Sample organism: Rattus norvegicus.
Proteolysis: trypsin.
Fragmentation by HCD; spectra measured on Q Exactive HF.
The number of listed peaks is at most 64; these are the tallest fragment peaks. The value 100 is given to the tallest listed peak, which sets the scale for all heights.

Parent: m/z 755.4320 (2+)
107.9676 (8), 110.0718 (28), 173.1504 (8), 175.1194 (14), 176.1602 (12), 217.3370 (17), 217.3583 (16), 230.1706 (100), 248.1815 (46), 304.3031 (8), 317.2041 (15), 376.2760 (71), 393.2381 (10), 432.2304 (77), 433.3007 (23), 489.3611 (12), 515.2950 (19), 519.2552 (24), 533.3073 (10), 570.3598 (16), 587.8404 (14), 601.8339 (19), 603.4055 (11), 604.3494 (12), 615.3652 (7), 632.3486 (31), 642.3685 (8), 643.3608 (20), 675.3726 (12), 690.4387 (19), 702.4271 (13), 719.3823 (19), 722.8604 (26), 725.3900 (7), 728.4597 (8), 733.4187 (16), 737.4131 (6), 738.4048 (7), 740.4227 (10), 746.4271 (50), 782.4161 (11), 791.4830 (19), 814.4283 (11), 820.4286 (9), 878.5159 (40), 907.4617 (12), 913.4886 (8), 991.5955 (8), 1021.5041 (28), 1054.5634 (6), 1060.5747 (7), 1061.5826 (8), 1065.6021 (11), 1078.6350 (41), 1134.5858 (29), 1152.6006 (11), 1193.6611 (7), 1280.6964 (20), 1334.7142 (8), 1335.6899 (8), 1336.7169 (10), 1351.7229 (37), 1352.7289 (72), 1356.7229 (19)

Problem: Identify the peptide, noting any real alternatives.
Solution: (tmt)-SDSISTSNIK(tmt), probability 99%

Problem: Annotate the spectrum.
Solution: 230.1706 cleaved tag, 317.2041 b1, 376.2760 y1, 432.2304 b2, 489.3611 y2, 603.4055 y3, 604.3494 a4, 632.3486 b4, 690.4387 y4, 719.3823 b5, 746.4271 parent-H2O++, 791.4830 y5, 820.4286 b6, 878.5159 y6, 907.4617 b7, 991.5955 y7, 1021.5041 b8, 1078.6350 y8, 1134.5858 b9, 1193.6611 y9

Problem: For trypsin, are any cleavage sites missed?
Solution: No.

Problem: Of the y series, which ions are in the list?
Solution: y1, y2, y3, y4, y5, y6, y7, y8 and y9.